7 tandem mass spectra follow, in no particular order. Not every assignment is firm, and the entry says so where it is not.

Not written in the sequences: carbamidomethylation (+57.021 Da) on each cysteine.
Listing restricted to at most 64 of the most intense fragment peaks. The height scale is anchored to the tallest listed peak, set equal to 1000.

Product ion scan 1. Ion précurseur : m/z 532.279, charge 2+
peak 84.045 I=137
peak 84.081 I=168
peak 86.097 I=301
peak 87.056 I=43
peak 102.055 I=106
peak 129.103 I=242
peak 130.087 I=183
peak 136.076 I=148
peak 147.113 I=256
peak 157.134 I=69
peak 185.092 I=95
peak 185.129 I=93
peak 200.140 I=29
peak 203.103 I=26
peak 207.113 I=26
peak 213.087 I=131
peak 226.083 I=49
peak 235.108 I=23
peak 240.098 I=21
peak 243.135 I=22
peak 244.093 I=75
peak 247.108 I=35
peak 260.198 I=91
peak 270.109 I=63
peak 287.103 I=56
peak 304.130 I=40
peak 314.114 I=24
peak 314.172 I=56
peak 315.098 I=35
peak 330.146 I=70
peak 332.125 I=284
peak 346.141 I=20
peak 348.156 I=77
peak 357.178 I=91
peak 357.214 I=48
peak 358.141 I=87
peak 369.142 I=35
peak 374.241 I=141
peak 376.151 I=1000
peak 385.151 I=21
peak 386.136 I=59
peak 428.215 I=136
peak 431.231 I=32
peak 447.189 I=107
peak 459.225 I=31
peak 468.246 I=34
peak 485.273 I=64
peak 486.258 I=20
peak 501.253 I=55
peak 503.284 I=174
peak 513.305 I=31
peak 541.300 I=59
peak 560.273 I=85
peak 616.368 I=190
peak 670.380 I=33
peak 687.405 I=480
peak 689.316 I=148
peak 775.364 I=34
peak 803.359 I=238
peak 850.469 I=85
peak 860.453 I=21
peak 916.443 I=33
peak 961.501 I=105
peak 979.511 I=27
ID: [Acetyl]-AAFN[Deamidated]LENIK as its M+1 isotope
Assignment confidence: 99%
Chemical formula: C48H75N11O16 | Observed mass: 1062.543 Da (M+1 peak) | Order taken from the database: A1-A2, F3-N4
Identified fragments:
84.045	imm. E-H2O
84.081	imm. K-NH3
86.097	imm. L/I
87.056	imm. N
102.055	imm. E
129.103	y1-H2O
130.087	y1-NH3
147.113	y1
185.092	b2
260.198	y2
357.178	LEN internal
357.214	y3-NH3
374.241	y3
447.189	b4
485.273	y4-H2O
486.258	y4-NH3
503.284	y4
560.273	b5
616.368	y5
689.316	b6
775.364	a7
803.359	b7
860.453	y7-H2O
916.443	b8

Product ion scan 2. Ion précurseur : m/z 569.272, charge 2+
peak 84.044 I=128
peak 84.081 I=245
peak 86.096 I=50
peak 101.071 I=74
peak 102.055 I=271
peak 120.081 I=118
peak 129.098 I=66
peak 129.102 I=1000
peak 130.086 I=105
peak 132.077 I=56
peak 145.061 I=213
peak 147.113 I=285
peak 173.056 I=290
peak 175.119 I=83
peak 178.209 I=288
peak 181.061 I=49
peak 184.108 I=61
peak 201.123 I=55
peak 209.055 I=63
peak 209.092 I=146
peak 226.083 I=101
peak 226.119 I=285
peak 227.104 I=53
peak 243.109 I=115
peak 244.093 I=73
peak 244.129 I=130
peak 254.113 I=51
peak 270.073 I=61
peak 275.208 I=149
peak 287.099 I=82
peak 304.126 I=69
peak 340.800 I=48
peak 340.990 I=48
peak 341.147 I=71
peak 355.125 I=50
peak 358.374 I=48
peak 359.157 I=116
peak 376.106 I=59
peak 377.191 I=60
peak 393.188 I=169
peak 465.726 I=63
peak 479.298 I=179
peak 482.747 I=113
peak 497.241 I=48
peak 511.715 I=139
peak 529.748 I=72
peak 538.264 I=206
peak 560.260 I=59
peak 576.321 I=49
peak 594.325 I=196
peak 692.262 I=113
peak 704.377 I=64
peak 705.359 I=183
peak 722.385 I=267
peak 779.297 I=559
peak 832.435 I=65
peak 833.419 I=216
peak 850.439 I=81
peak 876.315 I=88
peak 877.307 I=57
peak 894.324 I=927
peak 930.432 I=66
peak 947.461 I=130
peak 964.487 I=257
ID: none found
Observed mass: 1136.529 Da

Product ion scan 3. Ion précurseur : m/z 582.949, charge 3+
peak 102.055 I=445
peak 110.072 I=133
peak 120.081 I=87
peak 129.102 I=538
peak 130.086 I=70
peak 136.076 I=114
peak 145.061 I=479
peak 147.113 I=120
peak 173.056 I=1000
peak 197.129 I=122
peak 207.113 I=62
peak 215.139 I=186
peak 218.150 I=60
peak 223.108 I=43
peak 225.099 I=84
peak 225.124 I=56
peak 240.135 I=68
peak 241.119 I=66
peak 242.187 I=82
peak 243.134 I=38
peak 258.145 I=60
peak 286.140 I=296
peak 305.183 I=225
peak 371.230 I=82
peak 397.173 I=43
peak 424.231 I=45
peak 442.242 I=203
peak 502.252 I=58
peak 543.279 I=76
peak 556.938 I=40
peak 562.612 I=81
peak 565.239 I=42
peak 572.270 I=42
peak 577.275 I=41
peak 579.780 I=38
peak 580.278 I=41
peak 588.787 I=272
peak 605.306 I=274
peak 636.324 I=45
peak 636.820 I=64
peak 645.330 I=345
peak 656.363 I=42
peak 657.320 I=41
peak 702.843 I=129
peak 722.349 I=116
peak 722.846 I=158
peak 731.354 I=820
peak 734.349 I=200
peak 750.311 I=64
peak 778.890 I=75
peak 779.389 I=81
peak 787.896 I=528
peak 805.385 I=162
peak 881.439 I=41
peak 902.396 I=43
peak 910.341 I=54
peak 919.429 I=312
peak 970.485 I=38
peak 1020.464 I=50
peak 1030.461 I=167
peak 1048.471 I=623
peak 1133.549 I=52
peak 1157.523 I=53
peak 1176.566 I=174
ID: [Acetyl]-ELGDLKENAEYHSAK as its M+1 isotope
Assignment confidence: 99%
Chemical formula: C75H116N20O28 | Observed mass: 1745.825 Da (M+1 peak) | Order taken from the database: none
Identified fragments:
102.055	imm. E
110.072	imm. H
129.102	y1-H2O
130.086	y1-NH3
136.076	imm. Y
145.061	GD-CO internal
147.113	y1
173.056	GD internal
218.150	y2
225.099	HS internal
240.135	KE-H2O internal
242.187	LK internal
258.145	KE internal
286.140	LGD internal
305.183	y3
371.230	LKE internal
424.231	y4-H2O
442.242	y4
579.780	y10-H2O++
580.278	y10-NH3++
588.787	y10++
605.306	y5
636.324	y11-H2O++
636.820	y11-NH3++
645.330	y11++
702.843	y12++
722.349	y13-H2O++
722.846	y13-NH3++
731.354	y13++
734.349	y6
778.890	y14-H2O++
779.389	y14-NH3++
787.896	y14++
805.385	y7
902.396	y8-NH3
919.429	y8
1030.461	y9-H2O
1048.471	y9
1176.566	y10

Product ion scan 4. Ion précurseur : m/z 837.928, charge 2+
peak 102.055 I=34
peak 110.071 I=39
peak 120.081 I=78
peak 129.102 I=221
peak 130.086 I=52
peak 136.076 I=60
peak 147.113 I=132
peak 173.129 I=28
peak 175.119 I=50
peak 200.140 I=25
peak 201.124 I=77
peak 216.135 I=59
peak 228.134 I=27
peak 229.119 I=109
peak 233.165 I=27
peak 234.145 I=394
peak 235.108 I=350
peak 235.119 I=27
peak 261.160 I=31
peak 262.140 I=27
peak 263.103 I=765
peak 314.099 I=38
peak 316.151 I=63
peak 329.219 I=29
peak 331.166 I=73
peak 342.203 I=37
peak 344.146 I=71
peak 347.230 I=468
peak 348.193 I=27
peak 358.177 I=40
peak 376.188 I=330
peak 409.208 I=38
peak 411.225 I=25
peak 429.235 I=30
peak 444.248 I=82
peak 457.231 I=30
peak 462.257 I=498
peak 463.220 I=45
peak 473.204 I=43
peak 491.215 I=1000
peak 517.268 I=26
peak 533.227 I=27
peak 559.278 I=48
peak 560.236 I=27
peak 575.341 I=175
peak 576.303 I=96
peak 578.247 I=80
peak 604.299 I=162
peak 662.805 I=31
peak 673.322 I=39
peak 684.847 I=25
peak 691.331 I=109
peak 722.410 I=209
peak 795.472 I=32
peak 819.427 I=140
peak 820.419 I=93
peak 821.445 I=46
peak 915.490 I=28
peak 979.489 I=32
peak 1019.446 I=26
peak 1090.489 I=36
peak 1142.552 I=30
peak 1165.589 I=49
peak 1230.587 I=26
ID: no confident match
Observed mass: 1673.841 Da

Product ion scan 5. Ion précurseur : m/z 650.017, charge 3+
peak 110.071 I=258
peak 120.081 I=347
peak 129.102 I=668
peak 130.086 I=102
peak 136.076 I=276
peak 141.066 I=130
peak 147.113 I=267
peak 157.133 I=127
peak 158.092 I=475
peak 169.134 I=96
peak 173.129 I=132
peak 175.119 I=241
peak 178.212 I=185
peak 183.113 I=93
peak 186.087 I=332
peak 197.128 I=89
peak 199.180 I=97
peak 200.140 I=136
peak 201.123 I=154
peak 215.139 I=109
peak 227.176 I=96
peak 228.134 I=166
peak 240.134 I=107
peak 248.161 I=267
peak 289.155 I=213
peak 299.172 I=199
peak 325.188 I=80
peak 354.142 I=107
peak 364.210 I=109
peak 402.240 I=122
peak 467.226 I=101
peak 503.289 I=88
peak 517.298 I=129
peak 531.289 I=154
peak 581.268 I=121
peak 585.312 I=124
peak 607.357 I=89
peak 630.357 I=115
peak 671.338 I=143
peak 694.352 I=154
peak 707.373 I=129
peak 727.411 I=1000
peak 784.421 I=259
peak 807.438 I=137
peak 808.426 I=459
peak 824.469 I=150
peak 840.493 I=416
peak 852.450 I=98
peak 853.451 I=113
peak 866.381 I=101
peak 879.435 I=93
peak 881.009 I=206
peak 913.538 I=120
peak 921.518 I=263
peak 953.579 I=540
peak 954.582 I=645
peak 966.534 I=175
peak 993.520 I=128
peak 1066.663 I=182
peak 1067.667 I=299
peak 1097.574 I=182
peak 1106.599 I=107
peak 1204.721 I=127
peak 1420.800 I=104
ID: none found
Observed mass: 1947.029 Da

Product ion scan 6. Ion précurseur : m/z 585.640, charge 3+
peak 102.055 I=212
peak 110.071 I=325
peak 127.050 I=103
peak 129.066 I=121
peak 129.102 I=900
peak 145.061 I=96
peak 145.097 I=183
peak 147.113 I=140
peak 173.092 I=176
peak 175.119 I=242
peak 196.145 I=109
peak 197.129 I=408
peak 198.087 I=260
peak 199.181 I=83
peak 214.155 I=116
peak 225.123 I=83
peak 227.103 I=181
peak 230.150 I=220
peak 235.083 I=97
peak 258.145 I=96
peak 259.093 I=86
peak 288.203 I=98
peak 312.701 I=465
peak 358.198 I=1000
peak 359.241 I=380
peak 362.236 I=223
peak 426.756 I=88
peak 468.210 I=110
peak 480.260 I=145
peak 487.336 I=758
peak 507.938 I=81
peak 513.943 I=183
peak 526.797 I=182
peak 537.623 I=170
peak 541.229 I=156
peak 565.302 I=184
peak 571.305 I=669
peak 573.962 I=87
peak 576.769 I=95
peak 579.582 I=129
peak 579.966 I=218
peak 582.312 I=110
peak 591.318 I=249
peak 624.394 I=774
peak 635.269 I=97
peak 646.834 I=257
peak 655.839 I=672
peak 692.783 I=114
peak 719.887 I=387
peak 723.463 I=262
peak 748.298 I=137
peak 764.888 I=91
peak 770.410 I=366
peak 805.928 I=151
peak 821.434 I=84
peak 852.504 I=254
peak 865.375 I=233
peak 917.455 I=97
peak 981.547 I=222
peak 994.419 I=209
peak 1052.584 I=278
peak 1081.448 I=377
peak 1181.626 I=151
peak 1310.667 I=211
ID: [Acetyl]-TATKEEAEEVHKAIR as its M+1 isotope
Assignment confidence: 99%
Chemical formula: C74H124N22O27 | Observed mass: 1753.898 Da (M+1 peak) | Order taken from the database: none
Identified fragments:
102.055	imm. E
110.071	imm. H
145.097	AT-CO internal
173.092	AT internal
175.119	y1
230.150	TK internal
258.145	KE internal
259.093	EE internal
288.203	y2
312.701	y5++
359.241	y3
362.236	y6++
426.756	y7++
480.260	y12+++
487.336	y4
513.943	y13+++
526.797	y9++
537.623	y14+++
582.312	y10-H2O++
591.318	y10++
624.394	y5
646.834	y11-H2O++
655.839	y11++
719.887	y12++
723.463	y6
770.410	y13++
805.928	y14++
852.504	y7
981.547	y8
1052.584	y9
1181.626	y10
1310.667	y11

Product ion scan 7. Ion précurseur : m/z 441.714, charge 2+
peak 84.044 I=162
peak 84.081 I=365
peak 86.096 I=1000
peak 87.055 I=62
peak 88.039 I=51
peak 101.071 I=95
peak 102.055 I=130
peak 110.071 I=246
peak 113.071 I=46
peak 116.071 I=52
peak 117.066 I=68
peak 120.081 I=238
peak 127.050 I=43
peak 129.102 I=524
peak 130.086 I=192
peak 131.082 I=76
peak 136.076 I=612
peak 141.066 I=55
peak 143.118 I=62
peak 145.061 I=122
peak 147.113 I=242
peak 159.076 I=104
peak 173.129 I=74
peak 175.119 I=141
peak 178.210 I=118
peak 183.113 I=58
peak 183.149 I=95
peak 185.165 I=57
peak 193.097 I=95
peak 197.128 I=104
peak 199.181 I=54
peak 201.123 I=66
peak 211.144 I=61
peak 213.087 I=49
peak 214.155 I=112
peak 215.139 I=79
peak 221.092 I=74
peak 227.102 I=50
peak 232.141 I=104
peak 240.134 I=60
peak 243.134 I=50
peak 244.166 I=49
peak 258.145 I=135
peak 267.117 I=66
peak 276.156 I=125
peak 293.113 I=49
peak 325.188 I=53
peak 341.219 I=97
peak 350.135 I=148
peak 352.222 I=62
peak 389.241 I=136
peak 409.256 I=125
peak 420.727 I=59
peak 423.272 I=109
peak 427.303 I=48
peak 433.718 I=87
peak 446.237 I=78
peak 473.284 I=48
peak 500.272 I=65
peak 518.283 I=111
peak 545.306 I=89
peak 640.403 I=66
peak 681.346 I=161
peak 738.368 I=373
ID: [Acetyl]-TGYEIEK as its M+1 isotope
Assignment confidence: 90%
Chemical formula: C39H60N8O15 | Observed mass: 881.413 Da (M+1 peak) | Order taken from the database: none
Identified fragments:
84.044	imm. E-H2O
84.081	imm. K-NH3
86.096	imm. L/I
102.055	imm. E
116.071	a1
129.102	y1-H2O
130.086	y1-NH3
136.076	imm. Y
147.113	y1
258.145	y2-H2O
276.156	y2
350.135	GYE internal
389.241	y3
500.272	y4-H2O
518.283	y4
681.346	y5
738.368	y6

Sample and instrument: Derived from Borreliella burgdorferi. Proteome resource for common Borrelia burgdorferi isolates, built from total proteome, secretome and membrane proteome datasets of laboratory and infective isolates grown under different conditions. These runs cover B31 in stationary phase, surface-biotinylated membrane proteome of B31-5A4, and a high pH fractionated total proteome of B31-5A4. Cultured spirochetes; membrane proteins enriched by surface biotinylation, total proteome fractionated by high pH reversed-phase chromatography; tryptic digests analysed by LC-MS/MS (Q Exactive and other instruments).